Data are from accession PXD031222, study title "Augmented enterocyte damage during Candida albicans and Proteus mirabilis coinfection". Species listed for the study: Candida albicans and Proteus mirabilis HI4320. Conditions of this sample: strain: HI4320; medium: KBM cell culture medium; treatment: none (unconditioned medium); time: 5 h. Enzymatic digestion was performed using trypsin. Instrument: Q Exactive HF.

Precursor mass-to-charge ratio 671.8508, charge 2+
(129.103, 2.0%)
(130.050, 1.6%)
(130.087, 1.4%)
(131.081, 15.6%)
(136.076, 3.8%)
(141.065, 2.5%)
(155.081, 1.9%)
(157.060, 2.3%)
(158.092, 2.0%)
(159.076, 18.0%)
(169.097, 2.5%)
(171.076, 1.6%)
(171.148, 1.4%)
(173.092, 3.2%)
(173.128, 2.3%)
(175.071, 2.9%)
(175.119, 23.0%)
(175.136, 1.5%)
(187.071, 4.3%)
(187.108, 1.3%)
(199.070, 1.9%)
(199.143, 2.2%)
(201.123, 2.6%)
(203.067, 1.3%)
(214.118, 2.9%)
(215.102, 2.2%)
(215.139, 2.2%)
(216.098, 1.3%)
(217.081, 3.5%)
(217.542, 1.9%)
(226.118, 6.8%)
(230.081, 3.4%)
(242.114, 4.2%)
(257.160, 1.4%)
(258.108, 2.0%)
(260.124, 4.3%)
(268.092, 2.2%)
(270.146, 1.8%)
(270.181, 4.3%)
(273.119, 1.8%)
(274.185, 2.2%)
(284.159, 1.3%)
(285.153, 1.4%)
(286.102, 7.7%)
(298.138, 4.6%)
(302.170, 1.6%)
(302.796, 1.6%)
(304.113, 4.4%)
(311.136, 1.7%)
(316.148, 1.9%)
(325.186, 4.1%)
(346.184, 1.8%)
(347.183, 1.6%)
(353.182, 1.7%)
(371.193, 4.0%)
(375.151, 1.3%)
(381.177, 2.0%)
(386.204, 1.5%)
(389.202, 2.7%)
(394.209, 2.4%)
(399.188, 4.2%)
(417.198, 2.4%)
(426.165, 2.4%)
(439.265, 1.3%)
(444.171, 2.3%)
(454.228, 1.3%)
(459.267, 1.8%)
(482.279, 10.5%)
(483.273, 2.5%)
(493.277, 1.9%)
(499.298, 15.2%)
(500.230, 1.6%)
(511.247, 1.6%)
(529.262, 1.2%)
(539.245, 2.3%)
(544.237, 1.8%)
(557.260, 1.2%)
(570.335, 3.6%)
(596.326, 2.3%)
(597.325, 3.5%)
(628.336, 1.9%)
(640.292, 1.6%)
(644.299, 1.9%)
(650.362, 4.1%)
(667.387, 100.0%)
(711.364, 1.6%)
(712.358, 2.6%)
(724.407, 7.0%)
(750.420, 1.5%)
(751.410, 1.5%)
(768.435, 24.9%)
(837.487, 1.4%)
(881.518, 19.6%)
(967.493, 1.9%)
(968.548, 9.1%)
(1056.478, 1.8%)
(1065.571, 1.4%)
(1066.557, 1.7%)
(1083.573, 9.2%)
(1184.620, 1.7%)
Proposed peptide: SATN[Deamidated]SLTPAPQVR (99%)
PTMs: deamidation on N4; Molecular formula: C56H95N17O21; Share of listed intensity explained: 73%; Measured neutral mass: 1341.687 Da; Stretches of unproven order: P10-Q11
Peak labels: 131.081 is a2+, 141.065 is b2-H2O+, 155.081 is int. AT-H2O, 158.092 is y1-NH3+, 159.076 is b2+, 169.097 is int. PA, 173.092 is int. AT, 173.128 is int. SL-CO, 175.071 is int. N[Deamidated]S-CO, 175.119 is y1+, 199.070 is int. TN[Deamidated]-H2O, 201.123 is int. SL, 203.067 is int. N[Deamidated]S, 215.139 is int. LT, 217.081 is int. TN[Deamidated], 226.118 is int. PQ, 242.114 is b3-H2O+, 257.160 is y2-NH3+, 260.124 is b3+, 270.146 is int. TPA, 274.185 is y2+, 284.159 is int. SLT-H2O, 286.102 is int. TN[Deamidated]S-H2O, 298.138 is int. N[Deamidated]SL-H2O, 302.170 is int. SLT, 304.113 is int. TN[Deamidated]S, 316.148 is int. N[Deamidated]SL, 325.186 is int. PQV, 375.151 is b4+, 394.209 is int. PAPQ, 417.198 is int. TN[Deamidated]SL, 444.171 is b5-H2O+, 493.277 is int. PAPQV, 499.298 is y4+, 557.260 is b6-H2O+, 570.335 is y5+, 628.336 is y12++, 650.362 is y6-NH3+, 667.387 is y6+, 750.420 is y7-H2O+, 751.410 is y7-NH3+, 768.435 is y7+, 881.518 is y8+, 968.548 is y9+, 1065.571 is y10-H2O+, 1066.557 is y10-NH3+, 1083.573 is y10+, 1184.620 is y11+